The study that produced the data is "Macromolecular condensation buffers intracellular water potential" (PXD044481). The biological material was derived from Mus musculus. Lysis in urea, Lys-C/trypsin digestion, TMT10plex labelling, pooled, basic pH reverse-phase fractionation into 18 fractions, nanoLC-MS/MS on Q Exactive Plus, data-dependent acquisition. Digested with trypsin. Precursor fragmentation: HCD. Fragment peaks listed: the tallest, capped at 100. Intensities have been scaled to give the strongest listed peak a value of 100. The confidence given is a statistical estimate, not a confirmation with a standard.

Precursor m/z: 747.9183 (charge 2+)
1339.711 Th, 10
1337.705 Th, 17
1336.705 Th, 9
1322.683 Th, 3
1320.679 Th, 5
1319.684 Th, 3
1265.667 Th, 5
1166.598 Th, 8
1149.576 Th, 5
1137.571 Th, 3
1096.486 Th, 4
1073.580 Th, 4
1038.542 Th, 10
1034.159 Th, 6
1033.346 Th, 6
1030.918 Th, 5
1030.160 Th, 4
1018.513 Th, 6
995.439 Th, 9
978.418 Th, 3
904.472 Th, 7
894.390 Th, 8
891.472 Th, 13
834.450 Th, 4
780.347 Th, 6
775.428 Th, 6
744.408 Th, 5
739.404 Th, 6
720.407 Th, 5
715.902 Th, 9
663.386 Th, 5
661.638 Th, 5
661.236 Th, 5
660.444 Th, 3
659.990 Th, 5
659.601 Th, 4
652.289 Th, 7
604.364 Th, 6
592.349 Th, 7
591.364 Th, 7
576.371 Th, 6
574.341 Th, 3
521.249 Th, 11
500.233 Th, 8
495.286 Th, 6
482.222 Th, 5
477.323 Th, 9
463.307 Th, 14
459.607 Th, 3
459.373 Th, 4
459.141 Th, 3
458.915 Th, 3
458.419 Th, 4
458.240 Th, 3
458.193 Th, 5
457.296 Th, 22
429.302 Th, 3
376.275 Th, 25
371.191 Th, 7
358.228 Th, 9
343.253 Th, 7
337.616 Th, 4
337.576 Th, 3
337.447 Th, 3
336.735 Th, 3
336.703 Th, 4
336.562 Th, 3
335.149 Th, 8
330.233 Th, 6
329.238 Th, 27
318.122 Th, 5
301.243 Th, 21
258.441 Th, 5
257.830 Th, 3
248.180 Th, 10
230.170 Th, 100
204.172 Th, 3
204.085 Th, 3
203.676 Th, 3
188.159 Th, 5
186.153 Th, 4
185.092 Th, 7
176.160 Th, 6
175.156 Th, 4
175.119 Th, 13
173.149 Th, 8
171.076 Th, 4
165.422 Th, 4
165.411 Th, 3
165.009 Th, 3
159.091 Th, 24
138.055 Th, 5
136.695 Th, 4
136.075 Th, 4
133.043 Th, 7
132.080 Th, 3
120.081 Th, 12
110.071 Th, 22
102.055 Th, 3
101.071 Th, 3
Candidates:
- [TMT6plex]-VQFGNENTK[TMT6plex]: 0.99
Mods: a TMT 6/10/11-plex tag on the N-terminus and a TMT 6/10/11-plex tag on K9
Elemental formula: C60[13C]8H109N15[15N]2O20
Error: -1.6 ppm
Matched intensity: 41%
Cleavages seen: 8 of 8
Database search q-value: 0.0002
Protein: RNA-binding protein 26 (Rbm26, Q6NZN0)
Taxon: Mus musculus
Observed mass: 1493.822 Da
Order not fixed by the main ion series: none
Fragment matches: 101.071 -> Q immonium | 102.055 -> E immonium | 120.081 -> F immonium | 230.170 -> cleaved tag | 301.243 -> a1 | 329.238 -> b1 | 376.275 -> y1 | 429.302 -> a2 | 457.296 -> b2 | 477.323 -> y2 | 574.341 -> y3-NH3 | 576.371 -> a3 | 591.364 -> y3 | 604.364 -> b3 | 720.407 -> y4 | 739.404 -> prec-NH3 2+ | 775.428 -> b5 | 834.450 -> y5 | 891.472 -> y6 | 904.472 -> b6 | 1018.513 -> b7 | 1038.542 -> y7 | 1149.576 -> y8-NH3 | 1166.598 -> y8